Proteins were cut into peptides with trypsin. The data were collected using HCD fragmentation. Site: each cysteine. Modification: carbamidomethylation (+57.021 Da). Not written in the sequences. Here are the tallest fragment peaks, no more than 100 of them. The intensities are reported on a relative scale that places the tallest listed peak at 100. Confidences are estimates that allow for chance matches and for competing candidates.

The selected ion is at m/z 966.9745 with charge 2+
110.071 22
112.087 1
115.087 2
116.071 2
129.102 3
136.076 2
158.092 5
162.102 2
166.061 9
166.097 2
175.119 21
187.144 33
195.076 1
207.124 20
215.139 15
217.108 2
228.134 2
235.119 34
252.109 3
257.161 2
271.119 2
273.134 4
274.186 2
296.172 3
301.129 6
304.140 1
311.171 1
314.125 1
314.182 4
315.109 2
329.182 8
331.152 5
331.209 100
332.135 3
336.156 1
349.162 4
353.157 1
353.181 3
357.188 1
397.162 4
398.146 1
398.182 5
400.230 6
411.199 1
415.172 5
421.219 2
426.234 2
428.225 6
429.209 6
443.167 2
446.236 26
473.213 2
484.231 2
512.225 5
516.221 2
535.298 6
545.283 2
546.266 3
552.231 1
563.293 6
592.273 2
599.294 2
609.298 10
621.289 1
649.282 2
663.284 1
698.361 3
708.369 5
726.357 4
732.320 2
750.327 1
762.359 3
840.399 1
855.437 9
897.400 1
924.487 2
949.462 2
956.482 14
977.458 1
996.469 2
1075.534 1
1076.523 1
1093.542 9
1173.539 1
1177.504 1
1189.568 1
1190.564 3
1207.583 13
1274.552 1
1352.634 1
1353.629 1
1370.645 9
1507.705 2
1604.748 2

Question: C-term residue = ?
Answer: Arginine (R)

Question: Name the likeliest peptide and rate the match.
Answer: TLNPHYNHTFVYN[Deamidated]GVR (near certain)

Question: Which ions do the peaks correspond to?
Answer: y1 175.119; y2 274.186; y3 331.209; y4 446.236; y5 609.298; y6 708.369; y7 855.437; y8 956.482; y9 1093.542; y10 1207.583; y11 1370.645; y12 1507.705; y13 1604.748; b2 215.139; b3 329.182; b4 426.234; b5 563.293; b6 726.357; b7 840.399; b8 977.458; y1-NH3 158.092; y2-NH3 257.161; y3-NH3 314.182; y4-H2O 428.225; y4-NH3 429.209; y5-NH3 592.273; y9-H2O 1075.534; y9-NH3 1076.523; y10-H2O 1189.568; y10-NH3 1190.564; y11-H2O 1352.634; y11-NH3 1353.629; b3-H2O 311.171; b5-H2O 545.283; b5-NH3 546.266; a2 187.144; a5 535.298; a6 698.361; a8 949.462; int(PH-CO) 207.124; int(LN) 228.134; int(PH) 235.119; int(NH) 252.109; int(HY-CO) 273.134; int(HY) 301.129; int(NPH) 349.162; int(NHT) 353.157; int(PHY) 398.182; int(HYN) 415.172; int(NPHY) 512.225; int(YNHT) 516.221; int(HYNH) 552.231; int(PHYNH) 649.282; int(PHYNHT) 750.327; imm. H 110.071; imm. R-NH3 112.087; imm. Y 136.076

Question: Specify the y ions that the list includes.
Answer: y1, y2, y3, y4, y5, y6, y7, y8, y9, y10, y11, y12 and y13.